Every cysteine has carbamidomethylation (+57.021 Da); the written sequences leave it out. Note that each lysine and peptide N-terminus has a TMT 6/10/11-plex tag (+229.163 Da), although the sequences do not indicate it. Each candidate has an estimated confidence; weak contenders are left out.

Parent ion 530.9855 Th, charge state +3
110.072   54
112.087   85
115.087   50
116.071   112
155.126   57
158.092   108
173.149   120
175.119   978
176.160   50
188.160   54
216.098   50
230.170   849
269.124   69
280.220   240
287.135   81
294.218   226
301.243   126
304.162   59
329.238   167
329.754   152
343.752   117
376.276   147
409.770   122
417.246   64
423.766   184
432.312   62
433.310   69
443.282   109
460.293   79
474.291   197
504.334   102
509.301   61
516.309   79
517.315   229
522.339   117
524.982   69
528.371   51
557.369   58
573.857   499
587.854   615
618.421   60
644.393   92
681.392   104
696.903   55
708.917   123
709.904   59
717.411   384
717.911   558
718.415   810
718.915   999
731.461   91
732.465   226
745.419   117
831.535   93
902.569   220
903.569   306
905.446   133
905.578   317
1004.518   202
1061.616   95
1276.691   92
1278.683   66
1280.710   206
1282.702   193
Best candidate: KVCTNIIER
Estimated probability: 99%
Other contenders: none
Mods: only the fixed ones
Formula: C63[13C]8H125N17[15N]2O19S
Calculated monoisotopic mass: 1589.9329 Da
Cleavages seen: 8 of 8
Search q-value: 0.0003
Residues whose order the peaks leave open: none
Marked peaks: 112.087 [imm(R-NH3)], 158.092 [y1-NH3], 175.119 [y1], 230.170 [intact tag], 287.135 [y2-NH3], 294.218 [b1 2+], 304.162 [y2], 343.752 [b2 2+], 417.246 [y3], 423.766 [b3 2+], 474.291 [b4 2+], 524.982 [parent-H2O 3+], 587.854 [b6 2+], 644.393 [b7 2+], 708.917 [b8 2+], 745.419 [y6], 905.446 [y7], 1004.518 [y8], 1061.616 [b5]

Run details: The sample was sourced from Rattus norvegicus. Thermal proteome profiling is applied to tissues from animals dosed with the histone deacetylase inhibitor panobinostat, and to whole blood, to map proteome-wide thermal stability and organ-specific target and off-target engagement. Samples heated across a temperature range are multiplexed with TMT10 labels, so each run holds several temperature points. Protein cleavage by trypsin. The instrument was Q Exactive, and the fragmentation method was HCD.